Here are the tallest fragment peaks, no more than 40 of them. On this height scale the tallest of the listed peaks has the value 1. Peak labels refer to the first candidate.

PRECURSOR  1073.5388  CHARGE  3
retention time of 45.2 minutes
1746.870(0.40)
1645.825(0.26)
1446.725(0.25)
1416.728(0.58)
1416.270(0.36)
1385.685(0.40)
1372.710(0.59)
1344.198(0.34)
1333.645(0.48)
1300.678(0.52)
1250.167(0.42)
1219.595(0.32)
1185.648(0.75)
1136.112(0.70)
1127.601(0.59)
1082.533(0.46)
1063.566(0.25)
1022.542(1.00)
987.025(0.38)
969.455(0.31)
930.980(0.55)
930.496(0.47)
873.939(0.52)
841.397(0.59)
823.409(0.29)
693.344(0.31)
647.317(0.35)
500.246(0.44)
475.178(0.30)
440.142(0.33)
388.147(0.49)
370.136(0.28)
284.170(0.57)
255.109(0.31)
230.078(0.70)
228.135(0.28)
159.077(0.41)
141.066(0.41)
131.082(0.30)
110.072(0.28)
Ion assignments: y2 = 284.170; y4 = 500.246; y5 = 647.317; y7 = 841.397; y8 = 969.455; y9 = 1082.533; y10 = 1219.595; y11 = 1333.645; y12 = 1446.725; y14 = 1645.825; y14^2 = 823.409; y15 = 1746.870; y15^2 = 873.939; y17^2 = 987.025; y18^2 = 1022.542; y20^2 = 1136.112; y21^2 = 1185.648; y22^2 = 1250.167; y23^2 = 1300.678; y24^2 = 1344.198; y25^2 = 1372.710; b2 = 159.077; b4 = 388.147; b5 = 475.178; y19-NH3^2 = 1063.566; y20-NH3^2 = 1127.601; b2-H2O = 141.066; b3-H2O = 255.109; b4-H2O = 370.136; a2 = 131.082; internal VQ = 228.135; internal ND = 230.078; Imm-H = 110.072
Shortlist:
- GTNDSGSTEVQVALLTAQINHLQGHFSEHK | 99%
Formula: C137H216N42O48
Calculated mass: 3217.5752 Da
Precursor error: +6.0 ppm
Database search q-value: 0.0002
Neutral mass: 3217.595 Da
Order not fixed by the main ion series: G1-T2, N3-D4, Q11-V12, A17-Q18, G24-H25, S27-E28, H29-K30

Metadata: Digestion of the proteins employed trypsin. The mass spectrometer was Q Exactive.